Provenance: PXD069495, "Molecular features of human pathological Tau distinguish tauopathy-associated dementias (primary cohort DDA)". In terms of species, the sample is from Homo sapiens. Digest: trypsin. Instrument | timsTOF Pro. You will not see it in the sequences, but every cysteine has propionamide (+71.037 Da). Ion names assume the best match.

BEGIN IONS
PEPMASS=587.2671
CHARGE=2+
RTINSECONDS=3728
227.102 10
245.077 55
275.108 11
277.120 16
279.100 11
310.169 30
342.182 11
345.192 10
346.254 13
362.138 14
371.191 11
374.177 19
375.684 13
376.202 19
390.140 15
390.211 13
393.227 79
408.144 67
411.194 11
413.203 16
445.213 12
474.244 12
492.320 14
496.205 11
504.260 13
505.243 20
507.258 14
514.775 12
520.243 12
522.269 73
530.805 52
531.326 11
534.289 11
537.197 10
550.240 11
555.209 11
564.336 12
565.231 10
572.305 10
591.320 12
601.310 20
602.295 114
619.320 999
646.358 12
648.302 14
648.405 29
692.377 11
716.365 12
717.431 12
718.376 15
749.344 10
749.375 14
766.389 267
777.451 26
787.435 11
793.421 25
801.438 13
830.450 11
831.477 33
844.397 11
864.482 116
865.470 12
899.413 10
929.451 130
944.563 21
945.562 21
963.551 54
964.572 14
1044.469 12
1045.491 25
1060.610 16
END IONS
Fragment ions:
m/z 522.269: y4
m/z 619.320: y5 +P
m/z 766.389: y6 +F
m/z 929.451: y7 +Y
m/z 1044.469: y8 +D
m/z 245.077: b2 +ED
m/z 408.144: b3 +Y
m/z 555.209: b4 +F
m/z 277.120: y2-NH3
m/z 390.211: y3-NH3
m/z 504.260: y4-H2O
m/z 505.243: y4-NH3
m/z 601.310: y5-H2O
m/z 602.295: y5-NH3
m/z 749.344: y6-NH3
m/z 390.140: b3-H2O
m/z 537.197: b4-H2O
m/z 279.100: internal DY
Sequence: EDYFPDLM[+15.9949]K
Confidence in the match: firm
PTMs: oxidation on M8
Monoisotopic mass: 1172.5060 Da
Bond coverage: 5 of 8
Protein: Actin-histidine N-methyltransferase (SETD3, Q86TU7)
Protein positions: 76-84
Neutral mass: 1172.520 Da